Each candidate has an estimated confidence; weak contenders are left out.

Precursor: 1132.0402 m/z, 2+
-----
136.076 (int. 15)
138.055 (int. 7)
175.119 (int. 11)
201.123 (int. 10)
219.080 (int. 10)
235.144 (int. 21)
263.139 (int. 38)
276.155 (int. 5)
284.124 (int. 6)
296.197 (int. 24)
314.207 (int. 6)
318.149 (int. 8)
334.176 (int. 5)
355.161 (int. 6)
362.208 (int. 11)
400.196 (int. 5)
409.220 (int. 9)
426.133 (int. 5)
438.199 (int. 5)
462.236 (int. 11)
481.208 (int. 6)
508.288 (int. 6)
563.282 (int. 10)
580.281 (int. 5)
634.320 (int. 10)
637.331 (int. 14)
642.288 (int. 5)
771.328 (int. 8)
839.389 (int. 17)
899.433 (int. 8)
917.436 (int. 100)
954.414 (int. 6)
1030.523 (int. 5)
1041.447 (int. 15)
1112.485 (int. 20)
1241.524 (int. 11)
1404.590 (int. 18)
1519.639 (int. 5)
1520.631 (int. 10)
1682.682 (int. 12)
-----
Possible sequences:
  ISLVDSESSNNSIPGEATWEK | strong, 90%
PTMs: none; Formula: C96H151N25O38; Theoretical neutral mass: 2262.0652 Da; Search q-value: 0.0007; Measured neutral mass: 2262.066 Da; Residues whose order the peaks leave open: I1-S2, V4-S12, P14-E16, E20-K21
Fragment annotation:
917.436  y8
296.197  b3-H2O
462.236  y3
201.123  b2
563.282  y4
634.320  y5
899.433  y8-H2O
314.207  b3
355.161  int PGEA
284.124  int PGE
642.288  int PGEATW
1030.523  y9
276.155  y2

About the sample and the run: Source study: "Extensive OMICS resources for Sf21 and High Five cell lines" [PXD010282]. The study covers Spodoptera frugiperda and Trichoplusia ni. The sample: strain: Sf21; material: cells; extract: tryptic peptides, high pH reversed-phase prefractionated; method: MaxQuant Andromeda peak list, HCD FTMS. The digesting enzyme was trypsin. Processing: isotope clusters collapsed and converted to charge 1; other peaks left as measured.